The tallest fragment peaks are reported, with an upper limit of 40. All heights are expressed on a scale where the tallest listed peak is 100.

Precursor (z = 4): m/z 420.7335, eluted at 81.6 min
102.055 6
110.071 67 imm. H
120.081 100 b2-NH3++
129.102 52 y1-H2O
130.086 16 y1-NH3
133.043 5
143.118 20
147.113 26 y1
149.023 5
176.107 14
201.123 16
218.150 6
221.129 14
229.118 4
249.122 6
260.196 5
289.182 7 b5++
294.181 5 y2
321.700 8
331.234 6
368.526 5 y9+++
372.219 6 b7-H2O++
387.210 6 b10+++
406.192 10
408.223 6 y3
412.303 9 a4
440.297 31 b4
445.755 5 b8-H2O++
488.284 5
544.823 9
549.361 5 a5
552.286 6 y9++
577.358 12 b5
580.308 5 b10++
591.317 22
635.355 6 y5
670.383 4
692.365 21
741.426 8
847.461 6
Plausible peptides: {"RVIAHPSFHNINFK": 0.99}
PTMs: none
Theoretical neutral mass: 1678.9056 Da
Error: -0.4 ppm
Bond coverage: 7 of 13
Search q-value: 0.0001
Species: Homo sapiens

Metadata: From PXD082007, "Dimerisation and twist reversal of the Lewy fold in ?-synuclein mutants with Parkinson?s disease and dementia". The sample under study is from Homo sapiens. Conditions of this sample: material: brain; extract: sarkosyl-insoluble fraction; method: label-free LC-MS/MS, Q Exactive Plus. The peptides result from digestion with trypsin. Fragmentation mode: HCD.